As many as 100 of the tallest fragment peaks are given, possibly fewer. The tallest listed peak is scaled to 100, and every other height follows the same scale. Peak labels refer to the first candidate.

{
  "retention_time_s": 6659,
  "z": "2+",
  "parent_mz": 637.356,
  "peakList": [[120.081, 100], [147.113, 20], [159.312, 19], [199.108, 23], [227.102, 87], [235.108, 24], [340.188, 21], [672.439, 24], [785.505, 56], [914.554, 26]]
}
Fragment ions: 147.113: y1 +K | 672.439: y6 | 785.505: y7 +L | 914.554: y8 +E | 235.108: a2 | 199.108: PE-CO internal | 227.102: PE internal | 340.188: PEL internal | 120.081: immonium F
ID: FDPELVLDVVK [90%]
Calculated mass: 1272.6966 Da; Intensity explained: 95%; Cleavages seen: 4 of 10; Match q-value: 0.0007

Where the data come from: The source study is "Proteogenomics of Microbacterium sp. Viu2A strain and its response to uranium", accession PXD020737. The sample under study is from Microbacterium sp. The sample: strain: Viu2A. Peptides were produced with trypsin as the protease. The data come from Q Exactive HF.